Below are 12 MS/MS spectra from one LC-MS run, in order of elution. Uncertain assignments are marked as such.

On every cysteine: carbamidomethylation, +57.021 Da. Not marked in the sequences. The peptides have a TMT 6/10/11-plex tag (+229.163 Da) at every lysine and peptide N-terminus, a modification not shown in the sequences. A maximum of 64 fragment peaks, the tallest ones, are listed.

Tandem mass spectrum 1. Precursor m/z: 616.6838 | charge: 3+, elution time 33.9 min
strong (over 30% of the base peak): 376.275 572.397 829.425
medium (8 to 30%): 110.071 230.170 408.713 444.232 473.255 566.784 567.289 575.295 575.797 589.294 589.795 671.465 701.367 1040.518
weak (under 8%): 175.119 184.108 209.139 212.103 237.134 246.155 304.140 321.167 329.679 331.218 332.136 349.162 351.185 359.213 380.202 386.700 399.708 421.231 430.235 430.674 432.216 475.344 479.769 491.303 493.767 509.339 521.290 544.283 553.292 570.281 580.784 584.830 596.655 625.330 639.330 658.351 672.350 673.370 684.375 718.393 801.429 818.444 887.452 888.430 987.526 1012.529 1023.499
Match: ENVEQPNHVPVK [0.99]
Ion assignments: 110.071 [imm H], 184.108 [PN-CO internal], 209.139 [HV-CO internal], 212.103 [PN internal], 230.170 [whole tag], 237.134 [HV internal], 331.218 [a1], 349.162 [PNH internal], 359.213 [b1], 376.275 [y1], 473.255 [b2], 475.344 [y2], 572.397 [y3], 580.784 [b8-NH3++], 589.294 [b8++], 589.795 [b8++ isotope], 671.465 [y4], 673.370 [a4], 701.367 [b4], 801.429 [a5], 829.425 [b5], 1012.529 [a7], 1023.499 [b7-NH3], 1040.518 [b7]

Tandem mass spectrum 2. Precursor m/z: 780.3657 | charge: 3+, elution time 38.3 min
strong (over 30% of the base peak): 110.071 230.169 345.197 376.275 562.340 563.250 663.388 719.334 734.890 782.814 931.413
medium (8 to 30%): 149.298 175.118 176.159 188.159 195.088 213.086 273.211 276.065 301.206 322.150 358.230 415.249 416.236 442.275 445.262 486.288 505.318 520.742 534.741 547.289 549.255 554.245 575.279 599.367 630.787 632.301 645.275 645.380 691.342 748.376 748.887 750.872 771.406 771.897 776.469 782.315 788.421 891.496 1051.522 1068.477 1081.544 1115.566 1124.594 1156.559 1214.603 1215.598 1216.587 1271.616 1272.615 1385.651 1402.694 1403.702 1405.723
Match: ANCGSPDHGYCDLTGEK [0.99]
Ion assignments: 110.071 [imm H], 195.088 [HG internal], 213.086 [PD internal], 230.169 [whole tag], 273.211 [a1], 276.065 [CD internal], 301.206 [b1], 376.275 [y1], 415.249 [b2], 505.318 [y2], 534.741 [b8++], 547.289 [a3], 554.245 [b9-H2O++], 562.340 [y3], 563.250 [b9++], 575.279 [b3], 632.301 [b4], 645.380 [y4-H2O], 663.388 [y4], 691.342 [a5], 719.334 [b5], 776.469 [y5], 782.315 [b12++], 891.496 [y6], 931.413 [b7], 1051.522 [y7], 1068.477 [b8], 1271.616 [y9], 1272.615 [y9 isotope]

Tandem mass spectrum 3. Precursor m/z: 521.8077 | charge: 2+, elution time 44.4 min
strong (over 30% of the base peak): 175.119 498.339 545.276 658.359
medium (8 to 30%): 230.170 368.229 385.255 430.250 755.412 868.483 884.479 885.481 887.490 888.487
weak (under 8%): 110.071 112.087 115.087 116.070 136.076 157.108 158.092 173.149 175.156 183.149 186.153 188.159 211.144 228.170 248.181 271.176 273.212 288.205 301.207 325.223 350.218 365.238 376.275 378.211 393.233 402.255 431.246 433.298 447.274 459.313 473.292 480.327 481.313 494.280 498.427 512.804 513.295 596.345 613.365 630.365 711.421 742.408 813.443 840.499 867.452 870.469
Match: AEDLPLR [0.80]; or AEDIPLR [0.15]
Ion assignments, assuming the first: 112.087 [imm R-NH3], 157.108 [y1-H2O], 158.092 [y1-NH3], 175.119 [y1], 183.149 [LP-CO internal], 211.144 [LP internal], 230.170 [whole tag], 271.176 [y2-NH3], 273.212 [a1], 288.205 [y2], 301.207 [b1], 368.229 [y3-NH3], 385.255 [y3], 402.255 [a2], 430.250 [b2], 480.327 [y4-H2O], 481.313 [y4-NH3], 498.339 [y4], 512.804 [precursor-H2O++], 513.295 [precursor-NH3++], 545.276 [b3], 613.365 [y5], 630.365 [a4], 658.359 [b4], 742.408 [y6], 755.412 [b5]

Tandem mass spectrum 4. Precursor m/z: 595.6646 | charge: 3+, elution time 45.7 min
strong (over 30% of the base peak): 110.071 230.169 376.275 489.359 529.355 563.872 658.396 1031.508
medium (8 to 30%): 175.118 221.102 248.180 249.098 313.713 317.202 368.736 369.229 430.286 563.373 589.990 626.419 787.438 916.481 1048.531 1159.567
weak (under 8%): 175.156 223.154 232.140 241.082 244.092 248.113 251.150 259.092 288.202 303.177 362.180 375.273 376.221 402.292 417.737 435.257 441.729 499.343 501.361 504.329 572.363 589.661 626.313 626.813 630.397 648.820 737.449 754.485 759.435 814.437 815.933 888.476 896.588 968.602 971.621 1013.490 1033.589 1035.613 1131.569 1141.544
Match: SLVEEEDQHLK [0.99]
Ion assignments: 110.071 [imm H], 223.154 [HL-CO internal], 230.169 [whole tag], 241.082 [EE-H2O internal], 244.092 [DQ internal], 251.150 [HL internal], 259.092 [EE internal], 313.713 [y3++], 317.202 [b1], 369.229 [y4-NH3++], 376.275 [y1], 402.292 [a2], 430.286 [b2], 435.257 [y5++], 489.359 [y2], 501.361 [a3], 529.355 [b3], 589.661 [precursor-H2O+++], 589.990 [precursor-NH3+++], 626.419 [y3], 630.397 [a4], 648.820 [b9++], 658.396 [b4], 737.449 [y4-NH3], 787.438 [b5], 916.481 [b6], 1013.490 [b7-H2O], 1031.508 [b7], 1131.569 [a8], 1159.567 [b8]

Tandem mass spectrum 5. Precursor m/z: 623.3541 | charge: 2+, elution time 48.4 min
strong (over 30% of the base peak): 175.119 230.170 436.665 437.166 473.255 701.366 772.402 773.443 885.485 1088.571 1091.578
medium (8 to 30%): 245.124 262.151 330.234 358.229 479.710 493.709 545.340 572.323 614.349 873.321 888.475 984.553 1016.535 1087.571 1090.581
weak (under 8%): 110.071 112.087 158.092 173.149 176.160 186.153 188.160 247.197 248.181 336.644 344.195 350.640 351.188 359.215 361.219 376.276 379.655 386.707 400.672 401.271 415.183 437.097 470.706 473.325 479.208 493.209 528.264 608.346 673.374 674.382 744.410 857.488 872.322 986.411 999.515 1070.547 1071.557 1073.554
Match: QDVEALVSR [0.99]
Ion assignments: 112.087 [imm R-NH3], 158.092 [y1-NH3], 175.119 [y1], 230.170 [whole tag], 245.124 [y2-NH3], 262.151 [y2], 330.234 [a1], 344.195 [y3-NH3], 358.229 [b1], 361.219 [y3], 415.183 [DVEA internal], 473.255 [b2], 545.340 [y5], 572.323 [b3], 614.349 [precursor-H2O++], 673.374 [a4], 674.382 [y6], 701.366 [b4], 744.410 [a5], 772.402 [b5], 857.488 [a6], 885.485 [b6], 888.475 [y8], 984.553 [b7]

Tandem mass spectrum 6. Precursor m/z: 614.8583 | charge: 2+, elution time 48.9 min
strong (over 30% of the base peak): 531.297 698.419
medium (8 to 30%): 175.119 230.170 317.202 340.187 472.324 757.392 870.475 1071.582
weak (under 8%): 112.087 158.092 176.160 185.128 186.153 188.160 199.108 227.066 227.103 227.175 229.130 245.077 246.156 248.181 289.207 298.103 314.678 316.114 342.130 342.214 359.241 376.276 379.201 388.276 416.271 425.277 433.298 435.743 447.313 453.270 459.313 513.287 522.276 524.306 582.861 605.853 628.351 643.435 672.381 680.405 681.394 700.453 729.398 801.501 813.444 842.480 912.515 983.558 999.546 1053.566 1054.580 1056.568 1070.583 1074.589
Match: SVDPEIIAR [0.99]
Ion assignments: 112.087 [imm R-NH3], 158.092 [y1-NH3], 175.119 [y1], 185.128 [IA internal], 199.108 [PE-CO internal], 227.103 [PE internal], 227.175 [II internal], 229.130 [y2-NH3], 230.170 [whole tag], 246.156 [y2], 289.207 [a1], 317.202 [b1], 340.187 [PEI internal], 342.130 [DPE internal], 342.214 [y3-NH3], 359.241 [y3], 388.276 [a2], 416.271 [b2], 453.270 [PEII internal], 472.324 [y4], 513.287 [b3-H2O], 524.306 [PEIIA internal], 531.297 [b3], 605.853 [precursor-H2O++], 628.351 [b4], 680.405 [y6-H2O], 681.394 [y6-NH3], 698.419 [y6], 729.398 [a5], 757.392 [b5], 813.444 [y7], 842.480 [a6], 870.475 [b6], 912.515 [y8], 983.558 [b7]

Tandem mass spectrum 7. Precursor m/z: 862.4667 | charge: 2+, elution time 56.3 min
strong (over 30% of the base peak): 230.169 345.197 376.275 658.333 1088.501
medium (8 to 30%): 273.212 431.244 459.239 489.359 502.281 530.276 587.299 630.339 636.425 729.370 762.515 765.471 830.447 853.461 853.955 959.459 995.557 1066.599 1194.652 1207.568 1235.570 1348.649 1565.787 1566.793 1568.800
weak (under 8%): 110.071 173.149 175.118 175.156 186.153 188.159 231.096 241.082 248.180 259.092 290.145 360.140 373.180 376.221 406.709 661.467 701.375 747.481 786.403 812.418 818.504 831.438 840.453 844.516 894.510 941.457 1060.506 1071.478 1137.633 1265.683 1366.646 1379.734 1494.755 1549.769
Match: DNAGAATEEFIK [0.99]
Ion assignments: 230.169 [whole tag], 231.096 [TE internal], 241.082 [EE-H2O internal], 259.092 [EE internal], 345.197 [b1], 360.140 [TEE internal], 376.275 [y1], 431.244 [a2], 459.239 [b2], 489.359 [y2], 502.281 [a3], 530.276 [b3], 587.299 [b4], 630.339 [a5], 636.425 [y3], 658.333 [b5], 701.375 [a6], 729.370 [b6], 765.471 [y4], 853.461 [precursor-H2O++], 853.955 [precursor-NH3++], 894.510 [y5], 941.457 [b8-H2O], 959.459 [b8], 995.557 [y6], 1060.506 [a9], 1066.599 [y7], 1071.478 [b9-NH3], 1088.501 [b9], 1137.633 [y8], 1194.652 [y9], 1207.568 [a10], 1235.570 [b10], 1265.683 [y10], 1348.649 [b11], 1379.734 [y11]

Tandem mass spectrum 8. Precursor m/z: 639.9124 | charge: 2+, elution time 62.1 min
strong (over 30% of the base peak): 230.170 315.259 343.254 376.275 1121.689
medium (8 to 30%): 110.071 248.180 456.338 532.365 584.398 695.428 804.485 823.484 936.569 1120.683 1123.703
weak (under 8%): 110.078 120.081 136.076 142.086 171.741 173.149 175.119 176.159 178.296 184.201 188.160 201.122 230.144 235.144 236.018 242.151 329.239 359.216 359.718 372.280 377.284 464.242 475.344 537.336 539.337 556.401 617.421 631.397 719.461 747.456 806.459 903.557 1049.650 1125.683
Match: ILQYGVK [0.99]
Ion assignments: 136.076 [imm Y], 230.170 [whole tag], 242.151 [LQ internal], 315.259 [a1], 343.254 [b1], 376.275 [y1], 456.338 [b2], 475.344 [y2], 532.365 [y3], 556.401 [a3], 584.398 [b3], 631.397 [precursor-NH3++], 695.428 [y4], 719.461 [a4], 747.456 [b4], 804.485 [b5], 806.459 [y5-NH3], 823.484 [y5], 903.557 [b6], 936.569 [y6]

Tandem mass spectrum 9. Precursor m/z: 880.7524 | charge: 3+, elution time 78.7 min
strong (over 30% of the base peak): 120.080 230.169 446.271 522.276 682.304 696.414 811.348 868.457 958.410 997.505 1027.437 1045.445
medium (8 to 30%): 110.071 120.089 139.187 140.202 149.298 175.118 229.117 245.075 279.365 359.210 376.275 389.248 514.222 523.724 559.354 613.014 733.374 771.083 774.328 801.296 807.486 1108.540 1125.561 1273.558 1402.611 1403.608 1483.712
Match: EYCEFSLDELQEGDHIGLTR [0.99]
Ion assignments: 110.071 [imm H], 120.080 [imm F], 175.118 [y1], 229.117 [LD internal], 230.169 [whole tag], 245.075 [DE internal], 359.210 [b1], 389.248 [y3], 446.271 [y4], 522.276 [b2], 559.354 [y5], 682.304 [b3], 696.414 [y6], 811.348 [b4], 868.457 [y8], 958.410 [b5], 997.505 [y9], 1027.437 [b6-H2O], 1045.445 [b6], 1108.540 [y10-NH3], 1125.561 [y10], 1273.558 [b8], 1402.611 [b9], 1403.608 [b9 isotope]

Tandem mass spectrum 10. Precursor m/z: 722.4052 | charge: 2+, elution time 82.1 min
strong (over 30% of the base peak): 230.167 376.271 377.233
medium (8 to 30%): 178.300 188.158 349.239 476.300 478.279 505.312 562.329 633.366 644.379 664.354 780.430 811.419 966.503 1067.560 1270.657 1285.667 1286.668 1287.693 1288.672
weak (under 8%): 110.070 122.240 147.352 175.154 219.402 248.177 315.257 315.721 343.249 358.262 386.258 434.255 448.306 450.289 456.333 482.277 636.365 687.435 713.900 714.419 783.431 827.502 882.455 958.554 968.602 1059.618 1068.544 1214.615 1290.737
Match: FTWFAGEK [0.99]
Ion assignments: 230.167 [whole tag], 349.239 [a1], 358.262 [y1-H2O], 376.271 [y1], 377.233 [b1], 450.289 [a2], 478.279 [b2], 505.312 [y2], 562.329 [y3], 633.366 [y4], 636.365 [a3], 664.354 [b3], 780.430 [y5], 783.431 [a4], 811.419 [b4], 882.455 [b5], 966.503 [y6], 1067.560 [y7]

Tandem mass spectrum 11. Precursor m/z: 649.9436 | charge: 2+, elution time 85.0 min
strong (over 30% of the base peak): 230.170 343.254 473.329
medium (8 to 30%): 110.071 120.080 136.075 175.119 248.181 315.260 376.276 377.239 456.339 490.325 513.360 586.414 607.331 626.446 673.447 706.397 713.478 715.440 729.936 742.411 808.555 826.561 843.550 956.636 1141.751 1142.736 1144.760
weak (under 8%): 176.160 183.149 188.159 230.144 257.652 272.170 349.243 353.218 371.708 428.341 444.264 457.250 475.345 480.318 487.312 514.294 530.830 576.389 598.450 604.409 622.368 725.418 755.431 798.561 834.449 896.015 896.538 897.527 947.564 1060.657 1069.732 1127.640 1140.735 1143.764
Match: LIGISLPK [0.99]
Ion assignments: 230.170 [whole tag], 315.260 [a1], 343.254 [b1], 376.276 [y1], 428.341 [a2], 456.339 [b2], 473.329 [y2], 513.360 [b3], 586.414 [y3], 598.450 [a4], 626.446 [b4], 673.447 [y4], 713.478 [b5], 798.561 [a6], 808.555 [b6-H2O], 826.561 [b6], 843.550 [y6], 956.636 [y7]

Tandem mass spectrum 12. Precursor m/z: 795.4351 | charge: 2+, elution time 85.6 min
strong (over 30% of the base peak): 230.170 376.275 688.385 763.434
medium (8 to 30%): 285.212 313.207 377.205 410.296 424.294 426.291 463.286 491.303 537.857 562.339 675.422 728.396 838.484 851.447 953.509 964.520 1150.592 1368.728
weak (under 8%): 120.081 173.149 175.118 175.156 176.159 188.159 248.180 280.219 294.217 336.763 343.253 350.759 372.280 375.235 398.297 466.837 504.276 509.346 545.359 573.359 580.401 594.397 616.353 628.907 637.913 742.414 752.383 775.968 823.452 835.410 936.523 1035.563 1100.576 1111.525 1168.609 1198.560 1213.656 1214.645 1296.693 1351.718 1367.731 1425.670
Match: M(ox)LFDYLADK [0.99]
Ion assignments: 120.081 [imm F], 230.170 [whole tag], 376.275 [y1], 377.205 [b1], 426.291 [b2-CH4SO], 491.303 [y2], 562.339 [y3], 573.359 [b3-CH4SO], 675.422 [y4], 688.385 [b4-CH4SO], 752.383 [b4], 763.434 [precursor-CH4SO++], 838.484 [y5], 851.447 [b5-CH4SO], 953.509 [y6], 1035.563 [b7-CH4SO], 1100.576 [y7], 1150.592 [b8-CH4SO], 1213.656 [y8]

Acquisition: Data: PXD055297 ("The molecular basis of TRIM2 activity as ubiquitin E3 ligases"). The study's record names Homo sapiens and Mus musculus. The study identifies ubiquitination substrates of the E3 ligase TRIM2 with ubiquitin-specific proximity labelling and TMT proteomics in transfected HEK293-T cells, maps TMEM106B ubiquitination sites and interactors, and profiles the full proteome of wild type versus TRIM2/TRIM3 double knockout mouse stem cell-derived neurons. Lysis, reduction/alkylation, SP3 trypsin digestion, TMT isobaric labelling, pooling, offline high pH reversed-phase fractionation; nanoLC C18 with DDA on Orbitrap Fusion Lumos, positive mode. Sample conditions: method: TMT isobaric labelling, high pH reversed-phase fractionation, nanoLC-MS/MS DDA; fraction: fraction 7. Proteins were subjected to digestion with trypsin. These are HCD spectra.